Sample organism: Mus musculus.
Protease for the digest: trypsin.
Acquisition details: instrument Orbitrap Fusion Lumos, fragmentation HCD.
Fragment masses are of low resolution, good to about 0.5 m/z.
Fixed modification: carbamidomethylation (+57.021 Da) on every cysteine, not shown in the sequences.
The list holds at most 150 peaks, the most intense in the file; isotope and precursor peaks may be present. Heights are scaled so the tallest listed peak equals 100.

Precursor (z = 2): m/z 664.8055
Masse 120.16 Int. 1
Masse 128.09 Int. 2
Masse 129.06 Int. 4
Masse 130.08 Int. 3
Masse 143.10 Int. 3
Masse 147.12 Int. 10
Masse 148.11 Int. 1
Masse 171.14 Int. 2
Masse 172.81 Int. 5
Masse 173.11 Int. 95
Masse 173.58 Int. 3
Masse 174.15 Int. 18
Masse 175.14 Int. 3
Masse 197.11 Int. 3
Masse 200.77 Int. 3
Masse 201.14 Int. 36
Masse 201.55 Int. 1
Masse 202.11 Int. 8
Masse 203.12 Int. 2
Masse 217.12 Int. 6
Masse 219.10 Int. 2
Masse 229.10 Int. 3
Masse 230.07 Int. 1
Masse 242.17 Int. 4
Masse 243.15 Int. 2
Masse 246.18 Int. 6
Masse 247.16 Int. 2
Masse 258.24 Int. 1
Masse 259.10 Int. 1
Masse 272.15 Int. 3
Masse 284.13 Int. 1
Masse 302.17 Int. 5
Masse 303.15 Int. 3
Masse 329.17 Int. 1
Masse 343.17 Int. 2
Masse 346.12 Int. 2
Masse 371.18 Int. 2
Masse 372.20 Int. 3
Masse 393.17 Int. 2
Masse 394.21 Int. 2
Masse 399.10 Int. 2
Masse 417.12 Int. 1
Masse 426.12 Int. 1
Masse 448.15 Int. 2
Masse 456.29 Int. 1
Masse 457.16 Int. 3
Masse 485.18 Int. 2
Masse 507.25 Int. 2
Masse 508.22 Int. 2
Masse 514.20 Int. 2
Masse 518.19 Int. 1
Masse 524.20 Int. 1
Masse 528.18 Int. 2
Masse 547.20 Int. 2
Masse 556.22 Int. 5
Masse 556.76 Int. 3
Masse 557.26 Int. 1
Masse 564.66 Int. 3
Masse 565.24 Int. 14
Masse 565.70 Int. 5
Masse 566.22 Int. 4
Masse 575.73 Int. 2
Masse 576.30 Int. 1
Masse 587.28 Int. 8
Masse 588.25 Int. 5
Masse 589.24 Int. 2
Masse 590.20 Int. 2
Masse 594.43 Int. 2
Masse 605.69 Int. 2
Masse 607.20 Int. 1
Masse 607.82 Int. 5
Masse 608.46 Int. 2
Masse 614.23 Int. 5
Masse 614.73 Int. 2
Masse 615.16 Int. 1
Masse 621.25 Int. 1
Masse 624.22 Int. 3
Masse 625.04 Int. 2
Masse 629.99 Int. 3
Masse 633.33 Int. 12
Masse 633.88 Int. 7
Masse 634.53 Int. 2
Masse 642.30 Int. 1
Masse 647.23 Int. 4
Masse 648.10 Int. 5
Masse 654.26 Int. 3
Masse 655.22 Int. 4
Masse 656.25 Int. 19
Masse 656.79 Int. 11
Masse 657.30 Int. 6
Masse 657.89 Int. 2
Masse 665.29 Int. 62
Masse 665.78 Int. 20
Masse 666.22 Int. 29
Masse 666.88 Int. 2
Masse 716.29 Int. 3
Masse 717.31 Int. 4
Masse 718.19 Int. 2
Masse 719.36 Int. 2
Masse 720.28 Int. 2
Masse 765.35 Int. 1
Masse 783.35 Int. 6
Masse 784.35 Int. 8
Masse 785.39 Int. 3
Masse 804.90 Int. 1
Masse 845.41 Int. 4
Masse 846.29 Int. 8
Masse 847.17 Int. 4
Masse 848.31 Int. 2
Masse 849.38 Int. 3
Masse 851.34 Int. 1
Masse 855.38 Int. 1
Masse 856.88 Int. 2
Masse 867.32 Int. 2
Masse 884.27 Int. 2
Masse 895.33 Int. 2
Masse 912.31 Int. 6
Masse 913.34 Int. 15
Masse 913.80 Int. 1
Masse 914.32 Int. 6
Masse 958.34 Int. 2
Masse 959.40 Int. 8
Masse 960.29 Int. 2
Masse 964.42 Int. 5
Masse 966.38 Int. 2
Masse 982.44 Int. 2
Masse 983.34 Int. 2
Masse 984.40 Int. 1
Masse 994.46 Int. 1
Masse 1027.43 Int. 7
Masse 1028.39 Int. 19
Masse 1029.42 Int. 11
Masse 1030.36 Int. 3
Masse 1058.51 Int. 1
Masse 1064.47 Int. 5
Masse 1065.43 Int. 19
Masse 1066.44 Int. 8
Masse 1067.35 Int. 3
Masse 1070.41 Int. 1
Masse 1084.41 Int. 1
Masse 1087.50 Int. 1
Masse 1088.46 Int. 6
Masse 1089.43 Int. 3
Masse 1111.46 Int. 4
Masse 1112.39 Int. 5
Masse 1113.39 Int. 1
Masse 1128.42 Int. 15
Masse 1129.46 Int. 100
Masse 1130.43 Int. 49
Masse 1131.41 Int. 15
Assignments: y1-18 = 129.06; y1 = 147.12; a2 = 173.11; b2 = 201.14; y2 = 246.18; b3 = 302.17; y4 = 507.25; y9^2 = 565.24; y5 = 654.26; parent-17^2 = 656.79; y6 = 783.35; y8 = 1027.43; b9-18 = 1065.43; y9-17 = 1111.46; y9 = 1128.42
Proposed peptide: TVTDEEM[Oxidation]NFVK, 0.99
Formula: C56H89N13O22S
Calculated mass: 1327.5966 Da
Precursor mass error: -0.1 ppm
Matched intensity: 25%
Backbone bonds with an ion: 7 of 10
Organism: Mus musculus
Stretches of unproven order: T1-V2, D4-E5, N8-F9